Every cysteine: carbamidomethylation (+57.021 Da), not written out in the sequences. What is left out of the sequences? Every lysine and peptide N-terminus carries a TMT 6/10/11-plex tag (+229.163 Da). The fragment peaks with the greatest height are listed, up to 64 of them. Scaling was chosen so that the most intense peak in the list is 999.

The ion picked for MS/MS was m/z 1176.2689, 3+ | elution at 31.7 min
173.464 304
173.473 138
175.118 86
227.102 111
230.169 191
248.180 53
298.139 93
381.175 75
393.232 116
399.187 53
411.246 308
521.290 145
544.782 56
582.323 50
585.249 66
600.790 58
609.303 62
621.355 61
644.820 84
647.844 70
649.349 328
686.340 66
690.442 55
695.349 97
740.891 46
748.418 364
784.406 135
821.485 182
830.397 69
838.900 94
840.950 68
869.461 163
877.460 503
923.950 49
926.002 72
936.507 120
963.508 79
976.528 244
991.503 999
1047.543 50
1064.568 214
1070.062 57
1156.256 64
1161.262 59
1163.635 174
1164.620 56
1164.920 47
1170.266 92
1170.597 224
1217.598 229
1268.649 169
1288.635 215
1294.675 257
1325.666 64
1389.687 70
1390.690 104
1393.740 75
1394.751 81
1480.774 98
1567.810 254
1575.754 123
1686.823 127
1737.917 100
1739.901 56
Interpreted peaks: 175.118 y1; 690.442 y4; 821.485 y5; 411.246 y5++; 936.507 y6; 1064.568 y7; 1163.635 y8; 582.323 y8++; 1294.675 y9; 647.844 y9++; 1393.740 y10; 1480.774 y11; 740.891 y11++; 1567.810 y12; 784.406 y12++; 840.950 y13++; 1737.917 y14; 869.461 y14++; 926.002 y15++; 976.528 y16++; 1268.649 y22++; 1325.666 y23++; 393.232 b1; 521.290 b2; 649.349 b3; 748.418 b4; 877.460 b5; 991.503 b6; 1217.598 b8; 1288.635 b9; 1389.687 b10; 1575.754 b12; 1047.543 y7-NH3; 621.355 a3; 963.508 a6; 1170.266 prec-H2O+++; 1170.597 prec-NH3+++; 227.102 PE internal; 298.139 PEA internal; 399.187 PEAT internal; 585.249 PEATAD internal; 230.169 intact tag; 1390.690 b10 13C; 1394.751 y10 13C
Best hit: YQQVENPEATADTLGISSVMVQDMTGKR
Confidence: very strong, 99%
Modifications: only the fixed ones
Chemical formula: C144[13C]8H250N38[15N]2O51S2
Theoretical neutral mass: 3525.7849 Da
Error: -0.0 ppm
Bond coverage: 23 of 27
Species: Chaetomium thermophilum
Precursor neutral mass: 3525.785 Da

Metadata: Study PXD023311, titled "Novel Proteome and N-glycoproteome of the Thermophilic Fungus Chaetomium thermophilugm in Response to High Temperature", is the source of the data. The biological material was derived from Thermochaetoides thermophila. Recorded for this sample: strain: CGMCC 3.17990; material: mycelium; medium: CCM medium; time: 3 days growth; temperature: 30, 50 and 55 °C mixed in one TMT set; fraction: 3. The protease used was trypsin. Spectra were recorded on Q Exactive Plus using HCD fragmentation.